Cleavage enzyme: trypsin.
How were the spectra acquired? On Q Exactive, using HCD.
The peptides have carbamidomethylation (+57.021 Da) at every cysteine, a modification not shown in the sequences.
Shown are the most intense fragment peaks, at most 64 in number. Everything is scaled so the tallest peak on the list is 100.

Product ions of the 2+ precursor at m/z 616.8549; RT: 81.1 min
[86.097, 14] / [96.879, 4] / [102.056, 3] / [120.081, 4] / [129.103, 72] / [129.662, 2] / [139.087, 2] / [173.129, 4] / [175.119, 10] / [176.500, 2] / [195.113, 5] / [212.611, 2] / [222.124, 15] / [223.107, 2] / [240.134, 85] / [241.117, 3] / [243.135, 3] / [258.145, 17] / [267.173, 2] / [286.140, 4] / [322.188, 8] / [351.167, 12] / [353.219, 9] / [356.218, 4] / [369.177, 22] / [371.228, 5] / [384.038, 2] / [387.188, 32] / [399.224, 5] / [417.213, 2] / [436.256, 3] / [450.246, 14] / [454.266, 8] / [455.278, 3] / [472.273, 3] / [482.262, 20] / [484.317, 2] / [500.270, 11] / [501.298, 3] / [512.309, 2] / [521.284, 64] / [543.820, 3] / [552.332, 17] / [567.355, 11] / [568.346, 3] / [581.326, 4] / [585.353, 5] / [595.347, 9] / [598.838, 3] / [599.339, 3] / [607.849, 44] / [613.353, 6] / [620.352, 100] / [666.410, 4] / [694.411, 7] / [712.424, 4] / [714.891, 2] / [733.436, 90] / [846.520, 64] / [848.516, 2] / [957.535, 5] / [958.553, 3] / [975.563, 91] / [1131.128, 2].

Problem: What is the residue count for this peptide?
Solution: Its length is 10 residues.

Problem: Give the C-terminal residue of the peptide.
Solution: That is arginine (R).

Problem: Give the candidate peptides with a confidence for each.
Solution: EKELLVAQFR
Posterior probability: 0.99
Other possibilities: none close

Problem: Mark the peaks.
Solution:
620.352 y5
975.563 y8
733.436 y6
240.134 b2-H2O
521.284 y4
846.520 y7
607.849 prec-H2O(2+)
387.188 b3
369.177 b3-H2O
482.262 b4-H2O
258.145 b2
552.332 y9(2+)
86.097 imm L/I
450.246 y3
500.270 b4
175.119 y1
595.347 b5-H2O
353.219 internal KEL-H2O
322.188 y2
694.411 b6-H2O
613.353 b5
371.228 internal KEL
356.218 internal ELL
712.424 b6
120.081 imm F
243.135 internal EL
102.056 a1
543.820 y9-NH3(2+)
241.117 b2-NH3
484.317 internal KELL

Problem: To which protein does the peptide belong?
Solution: RNA polymerase-associated protein RTF1 (RTF1, P53064), residues 529 to 538.

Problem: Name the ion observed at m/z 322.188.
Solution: At m/z 322.188 the ion is y2, which denotes the last 2 residues (FR), charge 1+.

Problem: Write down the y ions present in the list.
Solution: y1, y2, y3, y4, y5, y6, y7, y8 and y9.

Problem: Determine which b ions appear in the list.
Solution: b2, b3, b4, b5 and b6.